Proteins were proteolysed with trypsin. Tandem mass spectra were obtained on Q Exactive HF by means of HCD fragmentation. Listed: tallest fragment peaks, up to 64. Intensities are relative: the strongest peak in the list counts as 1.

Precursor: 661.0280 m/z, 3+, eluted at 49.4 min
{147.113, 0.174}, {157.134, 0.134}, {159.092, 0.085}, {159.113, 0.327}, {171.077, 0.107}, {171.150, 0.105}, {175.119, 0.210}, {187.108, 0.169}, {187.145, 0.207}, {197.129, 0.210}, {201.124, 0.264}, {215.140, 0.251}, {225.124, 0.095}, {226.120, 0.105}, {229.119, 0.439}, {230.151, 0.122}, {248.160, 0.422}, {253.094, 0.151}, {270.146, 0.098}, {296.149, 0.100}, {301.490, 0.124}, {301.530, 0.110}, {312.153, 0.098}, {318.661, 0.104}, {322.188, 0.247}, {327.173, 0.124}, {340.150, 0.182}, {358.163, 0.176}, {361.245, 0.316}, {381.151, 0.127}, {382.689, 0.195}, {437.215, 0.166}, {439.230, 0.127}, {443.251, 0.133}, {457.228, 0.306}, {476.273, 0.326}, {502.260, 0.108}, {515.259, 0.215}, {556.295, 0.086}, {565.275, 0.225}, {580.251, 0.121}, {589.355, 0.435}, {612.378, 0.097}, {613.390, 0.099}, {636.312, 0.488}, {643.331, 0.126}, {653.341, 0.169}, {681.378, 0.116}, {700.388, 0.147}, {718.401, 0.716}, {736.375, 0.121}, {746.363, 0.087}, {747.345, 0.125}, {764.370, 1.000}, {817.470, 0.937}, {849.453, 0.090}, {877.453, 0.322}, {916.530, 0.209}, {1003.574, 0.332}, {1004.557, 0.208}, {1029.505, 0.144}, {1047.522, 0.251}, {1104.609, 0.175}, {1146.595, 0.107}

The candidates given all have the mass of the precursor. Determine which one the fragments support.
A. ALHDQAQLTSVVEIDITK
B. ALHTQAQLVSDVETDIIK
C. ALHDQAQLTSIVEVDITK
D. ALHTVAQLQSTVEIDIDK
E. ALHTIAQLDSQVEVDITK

A, sequence ALHDQAQLTSVVEIDITK. The matched b and y ions number 19 for A, 6 for B, 16 for C, 2 for D and 5 for E.

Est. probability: 99%
Marked peaks: 147.113 = y1, 157.134 = a2, 159.113 = SV-CO internal, 187.108 = SV internal, 187.145 = LT-CO internal, 197.129 = LT-H2O internal, 201.124 = VE-CO internal, 215.140 = LT internal, 229.119 = VE internal, 230.151 = y2-H2O, 248.160 = y2, 253.094 = HD internal, 318.661 = b6^2+, 322.188 = b3, 340.150 = EID-H2O internal, 358.163 = EID internal, 361.245 = y3, 381.151 = HDQ internal, 382.689 = b7^2+, 437.215 = b4, 439.230 = b8^2+, 443.251 = IDIT internal, 457.228 = VEID internal, 476.273 = y4, 565.275 = b5, 589.355 = y5, 636.312 = b6, 700.388 = y6-H2O, 718.401 = y6, 736.375 = a7, 746.363 = b7-H2O, 747.345 = b7-NH3, 764.370 = b7, 817.470 = y7, 849.453 = a8, 877.453 = b8, 916.530 = y8, 1003.574 = y9, 1047.522 = b10-H2O, 1104.609 = y10, 1146.595 = b11-H2O